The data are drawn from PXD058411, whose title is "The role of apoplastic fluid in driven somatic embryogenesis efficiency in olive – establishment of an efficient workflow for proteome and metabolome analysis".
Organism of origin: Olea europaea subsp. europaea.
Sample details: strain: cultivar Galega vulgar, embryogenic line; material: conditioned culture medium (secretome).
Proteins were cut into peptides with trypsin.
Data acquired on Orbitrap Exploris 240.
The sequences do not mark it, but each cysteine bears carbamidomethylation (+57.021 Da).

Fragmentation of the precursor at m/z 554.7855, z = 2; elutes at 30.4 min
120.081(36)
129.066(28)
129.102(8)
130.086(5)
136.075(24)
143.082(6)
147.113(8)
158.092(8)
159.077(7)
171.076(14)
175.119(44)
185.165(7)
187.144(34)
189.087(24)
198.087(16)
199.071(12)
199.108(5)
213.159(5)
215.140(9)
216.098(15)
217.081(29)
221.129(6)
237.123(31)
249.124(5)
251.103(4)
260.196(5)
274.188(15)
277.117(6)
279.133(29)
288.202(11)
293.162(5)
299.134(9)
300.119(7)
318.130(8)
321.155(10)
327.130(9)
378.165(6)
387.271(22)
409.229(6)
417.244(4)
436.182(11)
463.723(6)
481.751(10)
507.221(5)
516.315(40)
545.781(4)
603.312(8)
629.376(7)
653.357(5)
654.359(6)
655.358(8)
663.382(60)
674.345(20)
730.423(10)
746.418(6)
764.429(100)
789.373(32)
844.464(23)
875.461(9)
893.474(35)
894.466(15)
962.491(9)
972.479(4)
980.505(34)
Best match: GASETFEIVR (99%)
Modified residues: none | Elemental formula: C48H77N13O17 | Calculated mass: 1107.5560 Da | Error: +0.4 ppm | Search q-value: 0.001 | From protein: Probable glucan 1,3-beta-glucosidase A (OLEA9_A051307, A0A8S0TCS7) | Position in protein: 141-150 | Protein's organism: Olea europaea | Peptide ends: one end was not made by the enzyme
Fragment ions: 120.081 [Imm-F], 129.066 [b2], 158.092 [y1-NH3], 159.077 [internal AS], 175.119 [y1], 185.165 [internal IV-CO], 189.087 [internal SE-CO], 198.087 [b3-H2O], 199.071 [internal SE-H2O], 213.159 [internal IV], 216.098 [b3], 217.081 [internal SE], 221.129 [internal TF-CO], 249.124 [internal TF], 274.188 [y2], 277.117 [internal FE], 300.119 [internal SET-H2O], 318.130 [internal SET], 327.130 [b4-H2O], 378.165 [internal ETF], 387.271 [y3], 481.751 [y8-H2O++], 516.315 [y4], 545.781 [p-H2O++], 663.382 [y5], 746.418 [y6-H2O], 764.429 [y6], 875.461 [y7-H2O], 893.474 [y7], 962.491 [y8-H2O], 980.505 [y8]